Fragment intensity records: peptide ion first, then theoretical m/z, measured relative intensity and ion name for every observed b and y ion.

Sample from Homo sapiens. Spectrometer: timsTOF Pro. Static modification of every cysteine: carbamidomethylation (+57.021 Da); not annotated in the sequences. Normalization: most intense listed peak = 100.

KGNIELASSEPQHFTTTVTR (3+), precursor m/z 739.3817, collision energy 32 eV
300.1666 33 "b3"
476.2827 82 "y4"
481.7563 64 "y8²⁺"
542.2933 47 "b5"
577.3304 49 "y5"
594.3120 100 "y10²⁺"
678.3781 49 "y6"
702.3493 45 "y12²⁺"
726.4145 49 "b7"
745.8654 36 "y13²⁺"
769.8835 11 "b14²⁺"
781.3839 27 "y14²⁺"
813.4465 16 "b8"
820.4073 36 "b15²⁺"
825.4465 61 "y7"
958.9893 74 "y17²⁺"
962.5054 41 "y8"
1016.0107 12 "y18²⁺"
1029.5211 27 "b10"
1044.5215 52 "y19²⁺"
1254.6324 57 "b12"

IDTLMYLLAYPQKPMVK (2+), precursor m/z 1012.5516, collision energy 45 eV
246.1812 15 "y2"
330.1660 89 "b3"
443.2500 92 "b4"
474.2745 95 "y4"
574.2905 15 "b5"
602.3694 31 "y5"
737.3538 69 "b6"
827.4808 100 "y7"
850.4379 66 "b7"
963.5220 86 "b8"
990.5441 63 "y8"
1061.5812 15 "y9"
1174.6653 18 "y10"

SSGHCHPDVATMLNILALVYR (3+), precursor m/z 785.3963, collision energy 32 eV
338.1823 88 "y2"
369.1517 28 "b4"
437.2507 20 "y3"
439.6641 50 "b8²⁺"
481.2951 24 "y8²⁺"
489.1983 43 "b9²⁺"
524.7169 31 "b10²⁺"
550.3348 46 "y4"
575.2407 55 "b11²⁺"
621.3719 76 "y5"
640.7610 100 "b12²⁺"
666.2413 52 "b6"
697.3030 32 "b13²⁺"
734.4559 89 "y6"
754.3245 75 "b14²⁺"
810.8665 36 "b15²⁺"
844.9738 11 "y15²⁺"
847.5400 31 "y7"
867.4085 58 "b16²⁺"
878.3210 32 "b8"
902.9271 39 "b17²⁺"
961.5829 26 "y8"
1074.6670 11 "y9"
1149.4742 10 "b11"

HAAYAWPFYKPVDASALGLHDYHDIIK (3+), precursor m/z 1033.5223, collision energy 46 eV
514.2408 100 "b5"
700.3202 77 "b6"
788.4301 83 "y6"
797.3729 58 "b7"
903.4570 46 "y7"
932.4836 98 "y17²⁺"
1078.0627 83 "y19²⁺"
1153.6000 23 "y9"
1200.1233 25 "y21²⁺"
1210.6215 44 "y10"
1481.2504 52 "y26²⁺"

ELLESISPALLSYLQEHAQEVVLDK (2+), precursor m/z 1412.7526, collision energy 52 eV
474.2922 100 "y4"
572.2926 29 "b5"
573.3607 100 "y5"
685.3767 93 "b6"
702.4033 59 "y6"
772.4087 56 "b7"
1053.5826 83 "b10"
1408.7430 24 "y12"
1658.8384 24 "y14"

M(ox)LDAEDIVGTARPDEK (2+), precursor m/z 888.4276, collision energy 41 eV
261.1267 100 "b2"
376.1537 43 "b3"
447.1908 27 "b4"
488.2351 90 "y4"
576.2334 23 "b5"
644.3362 38 "y5"
691.2603 58 "b6"
715.3734 13 "y6"
804.3444 29 "b7"
816.4210 43 "y7"
873.4424 51 "y8"
903.4128 44 "b8"
972.5109 40 "y9"
1085.5950 27 "y10"
1200.6219 23 "y11"
1288.6202 32 "b12"
1400.7017 12 "y13"
1500.6998 31 "b14"